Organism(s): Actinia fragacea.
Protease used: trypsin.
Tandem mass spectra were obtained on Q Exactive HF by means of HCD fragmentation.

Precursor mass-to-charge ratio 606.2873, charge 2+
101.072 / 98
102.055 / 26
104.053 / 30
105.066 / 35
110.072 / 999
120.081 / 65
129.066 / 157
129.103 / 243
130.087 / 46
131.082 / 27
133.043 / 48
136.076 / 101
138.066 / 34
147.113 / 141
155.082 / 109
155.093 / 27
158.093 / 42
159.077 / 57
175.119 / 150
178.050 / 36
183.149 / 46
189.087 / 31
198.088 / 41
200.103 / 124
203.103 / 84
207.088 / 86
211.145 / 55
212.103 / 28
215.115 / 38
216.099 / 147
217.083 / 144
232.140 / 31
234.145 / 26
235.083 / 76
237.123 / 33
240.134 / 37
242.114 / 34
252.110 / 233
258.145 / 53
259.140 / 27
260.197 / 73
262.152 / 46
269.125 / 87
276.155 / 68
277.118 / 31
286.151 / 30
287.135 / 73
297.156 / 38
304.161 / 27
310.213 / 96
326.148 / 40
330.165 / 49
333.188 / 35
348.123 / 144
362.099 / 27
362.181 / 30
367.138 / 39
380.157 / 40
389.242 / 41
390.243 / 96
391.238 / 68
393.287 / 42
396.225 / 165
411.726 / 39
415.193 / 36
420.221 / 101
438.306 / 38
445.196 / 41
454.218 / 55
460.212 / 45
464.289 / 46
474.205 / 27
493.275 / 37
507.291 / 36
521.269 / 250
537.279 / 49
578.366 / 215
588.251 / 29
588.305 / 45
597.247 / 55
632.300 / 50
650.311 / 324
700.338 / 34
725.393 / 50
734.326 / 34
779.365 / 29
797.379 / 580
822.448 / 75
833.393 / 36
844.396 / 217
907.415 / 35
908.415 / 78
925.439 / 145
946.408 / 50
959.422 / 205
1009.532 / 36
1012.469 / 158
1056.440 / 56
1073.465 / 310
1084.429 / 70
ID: AGASQFETSASR
Posterior probability: 99%
Modifications: none
Chemical formula: C49H78N16O20
Calculated mass: 1210.5578 Da
Precursor mass error: +1.8 ppm
Bonds covered: 10 of 11
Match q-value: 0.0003
Protein match: Vesicle-associated membrane protein 3-like (LOC116304659, A0A6P8ITE9)
Position in protein: 46-57
Termini: one end was not made by the enzyme
Stretches of unproven order: A1-G2
Ions assigned:
101.072	a2
102.055	Imm-E
120.081	Imm-F
129.066	b2
158.093	y1-NH3
175.119	y1
198.088	internal GAS-H2O
200.103	b3
216.099	internal GAS
259.140	a4
262.152	y2
269.125	b4-H2O
287.135	b4
333.188	y3
415.193	b5
420.221	y4
454.218	y8-H2O(2+)
521.269	y5
632.300	y6-H2O
650.311	y6
779.365	y7-H2O
797.379	y7
908.415	y8-NH3
925.439	y8
1012.469	y9